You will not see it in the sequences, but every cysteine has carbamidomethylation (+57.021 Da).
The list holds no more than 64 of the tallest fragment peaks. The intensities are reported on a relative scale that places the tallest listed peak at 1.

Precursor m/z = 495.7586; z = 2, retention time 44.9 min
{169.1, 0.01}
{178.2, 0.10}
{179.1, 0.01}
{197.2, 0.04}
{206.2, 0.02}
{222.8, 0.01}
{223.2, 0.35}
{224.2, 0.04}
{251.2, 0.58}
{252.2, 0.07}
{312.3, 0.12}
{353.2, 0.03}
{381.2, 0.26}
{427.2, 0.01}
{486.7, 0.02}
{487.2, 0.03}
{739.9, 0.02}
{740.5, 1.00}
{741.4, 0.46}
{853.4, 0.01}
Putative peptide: HIPYTGFR
Confidence: very likely, 90%
Alternatives: none close
Mods: none
Chemical formula: C47H67N13O11
Calculated mass: 989.5083 Da
Mass error: -5.7 ppm
Share of listed intensity explained: 75%
Cleavages seen: 1 of 7
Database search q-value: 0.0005
Protein match: Mitochondrial carrier protein (AB1Y20_003624, A0AB34J5C6)
Position in protein: 116-123
Neutral mass: 989.503 Da
Peak assignments: 740.5 = y6; 251.2 = b2; 741.4 = y6 isotope; 223.2 = a2

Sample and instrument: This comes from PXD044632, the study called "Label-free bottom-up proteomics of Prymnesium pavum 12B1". The biological material was derived from Prymnesium parvum. Cleaved with trypsin. Instrument: Orbitrap Fusion; fragmentation: CID. Fragment tolerance: 0.5 m/z.